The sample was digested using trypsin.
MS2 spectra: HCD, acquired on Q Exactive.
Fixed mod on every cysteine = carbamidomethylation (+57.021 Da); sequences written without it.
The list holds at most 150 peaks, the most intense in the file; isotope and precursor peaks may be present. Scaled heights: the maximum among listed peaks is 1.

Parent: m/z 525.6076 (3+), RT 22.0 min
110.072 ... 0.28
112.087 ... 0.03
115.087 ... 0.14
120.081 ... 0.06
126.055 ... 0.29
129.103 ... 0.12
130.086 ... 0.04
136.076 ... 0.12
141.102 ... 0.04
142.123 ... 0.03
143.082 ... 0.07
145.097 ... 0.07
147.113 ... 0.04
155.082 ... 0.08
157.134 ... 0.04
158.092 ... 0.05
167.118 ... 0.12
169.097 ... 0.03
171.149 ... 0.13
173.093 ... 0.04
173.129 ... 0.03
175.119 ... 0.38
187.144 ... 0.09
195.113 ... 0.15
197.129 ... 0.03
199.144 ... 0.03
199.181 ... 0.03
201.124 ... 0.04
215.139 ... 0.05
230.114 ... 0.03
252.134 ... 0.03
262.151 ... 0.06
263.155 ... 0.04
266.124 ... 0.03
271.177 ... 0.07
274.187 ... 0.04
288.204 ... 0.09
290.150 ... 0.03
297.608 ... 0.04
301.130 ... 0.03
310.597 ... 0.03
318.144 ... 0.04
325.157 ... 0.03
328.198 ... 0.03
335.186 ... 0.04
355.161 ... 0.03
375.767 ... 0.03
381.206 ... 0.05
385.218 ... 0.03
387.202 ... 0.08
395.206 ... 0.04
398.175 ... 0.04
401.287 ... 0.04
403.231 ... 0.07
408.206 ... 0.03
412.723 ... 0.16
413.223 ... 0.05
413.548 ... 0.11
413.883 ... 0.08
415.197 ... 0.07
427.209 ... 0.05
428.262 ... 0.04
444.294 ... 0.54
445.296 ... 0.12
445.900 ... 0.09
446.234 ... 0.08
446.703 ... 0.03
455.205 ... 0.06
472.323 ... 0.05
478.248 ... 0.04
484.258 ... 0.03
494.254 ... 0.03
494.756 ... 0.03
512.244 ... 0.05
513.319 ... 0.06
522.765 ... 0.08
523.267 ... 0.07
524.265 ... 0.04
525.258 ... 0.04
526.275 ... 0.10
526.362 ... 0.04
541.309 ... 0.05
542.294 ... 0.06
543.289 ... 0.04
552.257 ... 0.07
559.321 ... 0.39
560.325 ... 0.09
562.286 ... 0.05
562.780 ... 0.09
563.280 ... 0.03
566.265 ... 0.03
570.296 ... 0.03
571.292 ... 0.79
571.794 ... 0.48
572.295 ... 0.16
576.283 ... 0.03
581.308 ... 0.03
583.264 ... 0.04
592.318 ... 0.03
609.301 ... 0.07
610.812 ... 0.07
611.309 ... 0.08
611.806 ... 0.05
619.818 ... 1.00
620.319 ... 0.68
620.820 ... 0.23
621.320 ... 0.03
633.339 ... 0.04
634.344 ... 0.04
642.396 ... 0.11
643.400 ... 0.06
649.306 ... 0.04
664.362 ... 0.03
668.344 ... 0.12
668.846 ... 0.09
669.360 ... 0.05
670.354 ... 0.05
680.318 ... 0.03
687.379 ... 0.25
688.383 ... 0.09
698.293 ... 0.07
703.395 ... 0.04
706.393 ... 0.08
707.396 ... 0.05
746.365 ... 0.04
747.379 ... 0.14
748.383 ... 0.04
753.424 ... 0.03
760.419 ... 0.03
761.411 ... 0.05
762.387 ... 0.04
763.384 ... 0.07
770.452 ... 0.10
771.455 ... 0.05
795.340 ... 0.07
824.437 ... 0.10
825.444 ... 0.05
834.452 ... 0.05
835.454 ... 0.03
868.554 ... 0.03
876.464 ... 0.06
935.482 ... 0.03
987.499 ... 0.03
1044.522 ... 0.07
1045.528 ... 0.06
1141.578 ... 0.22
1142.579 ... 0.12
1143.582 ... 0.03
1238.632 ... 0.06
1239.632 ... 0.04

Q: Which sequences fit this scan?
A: AAPPPPGYHQN(deam)GVIR (99%)

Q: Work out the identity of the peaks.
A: 619.818 -> y11(2+) | 571.292 -> y10(2+) | 620.319 -> y11(2+) M+1 | 444.294 -> y4 | 571.794 -> y10(2+) M+1 | 559.321 -> y5 | 175.119 -> y1 | 110.072 -> immonium H | 687.379 -> y6 | 620.820 -> y11(2+) M+2 | 1141.578 -> y10 | 412.723 -> y7(2+) | 572.295 -> y10(2+) M+2 | 195.113 -> int. PP | 115.087 -> a2 | 167.118 -> int. PP-28 | 668.344 -> y12(2+) | 445.296 -> y4 M+1 | 1142.579 -> y10 M+1 | 136.076 -> immonium Y | 824.437 -> y7 | 688.383 -> y6 M+1 | 562.780 -> y10-17(2+) | 288.204 -> y2 | 445.900 -> y12(3+) | 560.325 -> y5 M+1 | 668.846 -> y12(2+) M+1 | 611.309 -> y11-17(2+) | 522.765 -> y9(2+) | 155.082 -> int. PG | 446.234 -> y12(3+) M+1 | 415.197 -> int. PPGY | 552.257 -> int. PPGYH | 1044.522 -> y9 | 698.293 -> int. PGYHQN(deam) | 609.301 -> int. PPPPGY | 271.177 -> y2-17 | 143.082 -> b2 | 523.267 -> y9(2+) M+1 | 1238.632 -> y11 | 455.205 -> int. PGYH | 542.294 -> y5-17 | 1045.528 -> y9 M+1 | 670.354 -> y6-17 | 158.092 -> y1-17 | 825.444 -> y7 M+1 | 413.223 -> y7(2+) M+1 | 611.806 -> y11-17(2+) M+1 | 478.248 -> y13(3+) | 318.144 -> int. PGY | 649.306 -> int. PPPGYH | 141.102 -> int. AP-28 | 583.264 -> int. PGYHQ | 1239.632 -> y11 M+1 | 621.320 -> y11(2+) M+3 | 563.280 -> y10-17(2+) M+1 | 252.134 -> int. PPG | 301.130 -> int. YH | 1143.582 -> y10 M+2 | 169.097 -> int. AP | 266.124 -> int. HQ | 112.087 -> immonium R-17 | 494.756 -> y8(2+) M+1 | 494.254 -> y8(2+) | 680.318 -> int. PPGYHQ | 987.499 -> y8 | 566.265 -> b11(2+)